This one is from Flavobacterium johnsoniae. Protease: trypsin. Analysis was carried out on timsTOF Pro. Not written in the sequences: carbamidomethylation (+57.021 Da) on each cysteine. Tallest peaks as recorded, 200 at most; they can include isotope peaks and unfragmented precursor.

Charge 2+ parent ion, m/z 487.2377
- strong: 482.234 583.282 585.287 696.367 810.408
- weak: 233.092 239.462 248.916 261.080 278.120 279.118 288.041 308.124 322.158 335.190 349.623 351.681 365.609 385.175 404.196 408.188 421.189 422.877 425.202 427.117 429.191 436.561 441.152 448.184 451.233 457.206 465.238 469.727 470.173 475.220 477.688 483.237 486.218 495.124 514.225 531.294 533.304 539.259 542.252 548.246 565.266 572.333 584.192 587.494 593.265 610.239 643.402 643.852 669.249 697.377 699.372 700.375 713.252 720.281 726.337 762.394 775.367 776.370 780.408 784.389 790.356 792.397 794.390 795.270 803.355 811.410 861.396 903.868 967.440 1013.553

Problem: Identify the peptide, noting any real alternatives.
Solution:
1. YNITGSYR, probability 99%

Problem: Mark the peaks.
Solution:
| m/z | ion |
|---|---|
| 583.282 | y5 |
| 696.367 | y6 |
| 482.234 | y4 |
| 810.408 | y7 |
| 475.220 | b4-NH3 |
| 811.410 | y7 M+1 |
| 408.188 | y3-NH3 |
| 565.266 | y5-H2O |
| 308.124 | GSY internal |
| 483.237 | y4 M+1 |
| 792.397 | y7-H2O |

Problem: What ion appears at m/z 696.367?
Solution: m/z 696.367 is y6: the last 6 residues (ITGSYR), charge 1+.

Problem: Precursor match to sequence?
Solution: A theoretical m/z of 487.2405 puts the error at -5.8 ppm.

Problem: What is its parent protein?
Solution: SusC-like TonB-dependent receptor (Fjoh_3802, A5FDB2), residues 777 to 784.

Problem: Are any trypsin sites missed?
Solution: There are none.